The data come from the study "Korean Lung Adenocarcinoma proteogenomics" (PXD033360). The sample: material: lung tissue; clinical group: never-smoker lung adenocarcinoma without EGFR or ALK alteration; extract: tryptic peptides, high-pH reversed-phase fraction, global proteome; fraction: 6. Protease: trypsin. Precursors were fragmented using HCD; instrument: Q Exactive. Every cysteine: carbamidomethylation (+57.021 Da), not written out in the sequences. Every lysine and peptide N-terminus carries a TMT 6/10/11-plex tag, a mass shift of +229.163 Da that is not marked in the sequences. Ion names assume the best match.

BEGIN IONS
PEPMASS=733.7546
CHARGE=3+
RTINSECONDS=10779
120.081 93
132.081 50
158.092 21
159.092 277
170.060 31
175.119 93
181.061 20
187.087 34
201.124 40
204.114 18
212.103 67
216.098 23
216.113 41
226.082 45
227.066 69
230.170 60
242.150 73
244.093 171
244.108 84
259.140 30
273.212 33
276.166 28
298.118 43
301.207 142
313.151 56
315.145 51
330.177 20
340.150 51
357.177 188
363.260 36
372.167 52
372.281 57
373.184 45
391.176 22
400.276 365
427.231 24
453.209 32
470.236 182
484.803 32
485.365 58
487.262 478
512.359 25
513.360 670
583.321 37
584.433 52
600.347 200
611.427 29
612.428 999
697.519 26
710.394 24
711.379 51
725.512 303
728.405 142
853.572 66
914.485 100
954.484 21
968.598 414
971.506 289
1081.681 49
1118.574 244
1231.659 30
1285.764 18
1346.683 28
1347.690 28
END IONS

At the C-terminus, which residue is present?
Arginine [R].

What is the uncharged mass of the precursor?
The calculation (m/z − 1.00728) × 3 returns 2198.242 Da.

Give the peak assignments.
- 175.12: y1 +R
- 276.17: y2 +T
- 487.26: y4 +PN
- 600.35: y5 +L
- 728.41: y6 +Q
- 914.49: y7 +W
- 971.51: y8 +G
- 1118.57: y9 +F
- 1231.66: y10 +I
- 1346.68: y11 +D
- 301.21: b1 +A
- 400.28: b2 +V
- 513.36: b3 +I
- 612.43: b4 +V
- 725.51: b5 +I
- 853.57: b6 +Q
- 968.60: b7 +D
- 1081.68: b8 +I
- 1285.76: b10 +FG
- 158.09: y1-NH3
- 259.14: y2-NH3
- 373.18: y3-NH3
- 470.24: y4-NH3
- 583.32: y5-NH3
- 710.39: y6-H2O
- 711.38: y6-NH3
- 954.48: y8-NH3
- 273.21: a1
- 372.28: a2
- 485.37: a3
- 584.43: a4
- 697.52: a5
- 212.10: internal PN
- 216.10: internal NT
- 216.11: internal GW-CO
- 242.15: internal IQ
- 244.09: internal QD
- 244.11: internal GW
- 313.15: internal PNT
- 315.15: internal WQ
- 357.18: internal IQD
- 372.17: internal GWQ
- 391.18: internal FGW
- 120.08: imm(F)
- 159.09: imm(W)
- 230.17: whole tag
- 1347.69: y11 isotope

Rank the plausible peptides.
AVIVIQDIFGWQLPNTR
Reliability: confident
Other contenders: -

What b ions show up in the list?
b1, b2, b3, b4, b5, b6, b7, b8 and b10.

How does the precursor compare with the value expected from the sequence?
That is an error of +0.2 ppm, since the calculated m/z is 733.7544.